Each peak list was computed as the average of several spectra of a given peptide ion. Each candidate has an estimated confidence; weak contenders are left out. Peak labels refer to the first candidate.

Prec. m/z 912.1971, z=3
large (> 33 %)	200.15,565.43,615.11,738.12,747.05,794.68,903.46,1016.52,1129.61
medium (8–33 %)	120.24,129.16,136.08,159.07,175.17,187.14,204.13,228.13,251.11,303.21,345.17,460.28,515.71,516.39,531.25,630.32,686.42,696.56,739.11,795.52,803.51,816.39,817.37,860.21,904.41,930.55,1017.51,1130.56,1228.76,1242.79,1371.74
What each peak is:
y1 +R: 175.17
y3 +VA: 345.17
y4 +D: 460.28
y5 +A: 531.25
y6 +V: 630.32
y7 +W: 816.39
y8 +S: 903.46
y9 +L: 1016.52
b2 +LH: 251.11
b4^2 +GV: 204.13
b10^2: 515.71
b12 +VV: 1228.76
b12^2: 615.11
b13^2 +Y: 696.56
b14^2 +T: 747.05
b16^2 +LL: 860.21
y2-18: 228.13
b14-18^2: 738.12
b11^2 or y10^2: 565.43
b15-18^2 or y14-18^2: 794.68
y14^2 or b15^2: 803.51
y10 or b11: 1129.61
y23^2 or y11: 1242.79
Y immonium: 136.08
W immonium: 159.07
y7 iso1: 817.37
y8 iso1: 904.41
y9 iso1: 1017.51
First choice: LHGVGRPVTLVVYTLLLSWVADVAR (prob. 99%)
Cleavages seen: 14 of 24

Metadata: The sample under study is from Zea mays. Fragmentation | HCD. MS2 resolution: low (0.5 m/z tolerance).